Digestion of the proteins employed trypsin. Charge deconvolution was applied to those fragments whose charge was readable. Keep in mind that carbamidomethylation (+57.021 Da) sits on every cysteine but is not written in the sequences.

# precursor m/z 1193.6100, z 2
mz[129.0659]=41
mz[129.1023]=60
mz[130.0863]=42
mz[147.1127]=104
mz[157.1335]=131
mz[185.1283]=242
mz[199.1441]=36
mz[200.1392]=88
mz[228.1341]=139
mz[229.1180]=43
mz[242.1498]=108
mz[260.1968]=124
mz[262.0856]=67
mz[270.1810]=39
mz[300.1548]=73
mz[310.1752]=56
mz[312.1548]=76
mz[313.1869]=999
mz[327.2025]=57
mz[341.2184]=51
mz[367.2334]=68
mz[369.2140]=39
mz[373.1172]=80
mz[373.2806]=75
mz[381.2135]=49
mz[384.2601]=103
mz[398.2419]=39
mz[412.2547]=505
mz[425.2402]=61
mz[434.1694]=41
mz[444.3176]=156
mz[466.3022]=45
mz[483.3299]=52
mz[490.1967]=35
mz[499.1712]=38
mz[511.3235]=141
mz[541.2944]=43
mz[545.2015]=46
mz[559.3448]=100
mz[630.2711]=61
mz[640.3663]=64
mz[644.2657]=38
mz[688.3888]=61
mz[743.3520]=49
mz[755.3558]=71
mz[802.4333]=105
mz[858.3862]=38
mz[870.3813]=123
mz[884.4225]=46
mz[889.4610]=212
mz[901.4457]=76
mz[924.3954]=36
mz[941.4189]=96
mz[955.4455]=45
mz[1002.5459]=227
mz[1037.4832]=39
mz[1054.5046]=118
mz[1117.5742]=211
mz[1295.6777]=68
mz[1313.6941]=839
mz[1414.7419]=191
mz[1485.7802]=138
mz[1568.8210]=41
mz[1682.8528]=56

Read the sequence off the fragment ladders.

The precursor at m/z 1193.6100 with charge 2+ has a neutral mass of 2385.205 Da.

In the y series, reading runs from the C-terminus and begins at water plus a proton (19.018):
y1 147.1127: +128.0949 = K
y2 260.1968: +113.0841 = L/I
y3 373.2806: +113.0838 = L/I
y4 444.3176: +71.0370 = A
y5 559.3448: +115.0272 = D
y6 688.3888: +129.0440 = E
y7 802.4333: +114.0445 = N
y8 889.4610: +87.0277 = S
y9 1002.5459: +113.0849 = L/I
y10 1117.5742: +115.0283 = D
y12 1313.6941: +196.1199 = perhaps P + V (order unknown)
y13 1414.7419: +101.0478 = T
y14 1485.7802: +71.0383 = A
Intact peptide (MH+) less the final y ion: 900.43 = an unresolved gap

b series, read from the N-terminus, beginning at a proton (1.007):
b2 185.1283: +184.1210 = perhaps A + L/I (order unknown)
b3 313.1869: +128.0586 = Q
b4 412.2547: +99.0678 = V
b5 511.3235: +99.0688 = V
b6 640.3663: +129.0428 = E
b8 901.4457: +261.0794 = perhaps C(+57.02) + T, or M(+15.99) + N (order unknown)

What the steps support is [184.1210]QVVE[261.0794]AT[196.1199]DLSNEDALLK; they leave the rest open. L is written for L/I.

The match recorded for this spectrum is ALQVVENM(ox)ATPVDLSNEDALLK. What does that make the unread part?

AL accounts for the 184.1210 gap (calc. 184.121).
NM(ox) accounts for the 261.0794 gap (calc. 261.078).
PV accounts for the 196.1199 gap (calc. 196.121).
Whole peptide: calculated 2385.210 Da, measured 2385.205.

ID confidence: 0.99
Peak identities: {"313.1869": "b3+", "1313.6941": "y12+", "412.2547": "b4+", "185.1283": "b2+", "1002.5459": "y9+", "889.4610": "y8+", "1117.5742": "y10+", "1414.7419": "y13+", "444.3176": "y4+", "511.3235": "b5+", "228.1341": "QV internal", "1485.7802": "y14+", "157.1335": "a2+", "260.1968": "y2+", "242.1498": "LQ internal", "802.4333": "y7+", "147.1127": "y1+", "384.2601": "a4+", "559.3448": "y5+", "200.1392": "QV-CO internal", "312.1548": "PVD internal", "901.4457": "b8+", "373.2806": "y3+", "300.1548": "DAL internal", "1295.6777": "y12-H2O+", "262.0856": "NM(ox) internal", "640.3663": "b6+", "688.3888": "y6+", "425.2402": "PVDL internal", "129.1023": "y1-H2O+", "327.2025": "QVV internal", "1682.8528": "y16-CH4SO+", "483.3299": "a5+", "341.2184": "LQV internal", "884.4225": "b8-NH3+", "229.1180": "VE internal", "130.0863": "y1-NH3+", "1568.8210": "y15-CH4SO+", "434.1694": "NM(ox)AT internal", "369.2140": "ATPV internal", "199.1441": "VV internal", "490.1967": "VENM(ox) internal"}